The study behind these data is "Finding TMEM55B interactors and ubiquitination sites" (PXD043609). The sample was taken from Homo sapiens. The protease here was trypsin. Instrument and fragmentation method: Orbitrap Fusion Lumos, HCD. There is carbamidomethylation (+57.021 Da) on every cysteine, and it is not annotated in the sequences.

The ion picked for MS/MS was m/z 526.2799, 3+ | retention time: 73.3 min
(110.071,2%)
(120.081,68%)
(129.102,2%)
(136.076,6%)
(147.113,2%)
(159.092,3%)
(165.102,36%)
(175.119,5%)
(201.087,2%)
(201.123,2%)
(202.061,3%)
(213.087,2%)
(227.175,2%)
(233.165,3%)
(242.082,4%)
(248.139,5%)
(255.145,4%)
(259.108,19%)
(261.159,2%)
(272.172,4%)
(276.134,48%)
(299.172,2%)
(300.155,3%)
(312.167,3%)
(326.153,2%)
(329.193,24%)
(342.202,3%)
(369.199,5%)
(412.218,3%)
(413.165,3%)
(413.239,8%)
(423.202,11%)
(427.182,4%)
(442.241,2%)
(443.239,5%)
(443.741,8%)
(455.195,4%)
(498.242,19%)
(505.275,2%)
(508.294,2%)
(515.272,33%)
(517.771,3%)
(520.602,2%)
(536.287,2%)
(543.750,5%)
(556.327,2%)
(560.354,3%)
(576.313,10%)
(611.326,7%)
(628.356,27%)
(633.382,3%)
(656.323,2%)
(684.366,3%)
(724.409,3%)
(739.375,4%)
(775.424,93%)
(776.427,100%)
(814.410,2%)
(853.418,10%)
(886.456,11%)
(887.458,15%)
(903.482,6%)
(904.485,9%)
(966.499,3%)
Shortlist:
1. [+26.0157]-HLDLAYNLLEGHR 0.30
2. something else 0.70
Precursor neutral mass: 1575.818 Da
Labelled peaks: y1 at 175.119 | y3 at 369.199 | y4 at 498.242 | y5 at 611.326 | y6 at 724.409 | b4 at 505.275 | b5 at 576.313 | b6 at 739.375 | b7 at 853.418 | b8 at 966.499 | parent-NH3^3 at 520.602 | Imm-H at 110.071 | Imm-Y at 136.076